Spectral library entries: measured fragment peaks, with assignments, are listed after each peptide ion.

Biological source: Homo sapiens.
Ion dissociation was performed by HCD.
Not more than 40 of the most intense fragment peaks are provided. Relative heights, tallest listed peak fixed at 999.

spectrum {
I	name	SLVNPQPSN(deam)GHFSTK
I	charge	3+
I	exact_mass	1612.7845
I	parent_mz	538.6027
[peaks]
101.071; 134 Q immonium
110.071; 119 H immonium
115.087; 237
116.070; 90 y2-NH3 2+
120.081; 172 F immonium
129.102; 175 y1-H2O
131.081; 88
136.075; 142
147.112; 122 y1
159.076; 94
169.097; 108
173.128; 999 a2
175.119; 122
185.164; 93
186.087; 92
198.123; 201 int. PQ-CO
201.123; 667 b2
214.119; 143 int. VN
226.118; 552 int. PQ
300.192; 114 b3
340.163; 99 int. NPQ
432.695; 347
488.228; 233 y9 2+
543.253; 114 y10-H2O 2+
543.744; 148 y10-NH3 2+
597.284; 90
600.785; 222 y11 2+
618.317; 97
619.321; 98 y5
676.342; 106 y6
701.390; 89
702.399; 169
767.319; 104
791.359; 125 y7
802.437; 117
803.442; 319
878.395; 181 y8
887.465; 98
957.437; 89 y9-H2O
975.450; 960 y9
}
Match confidence: 0.99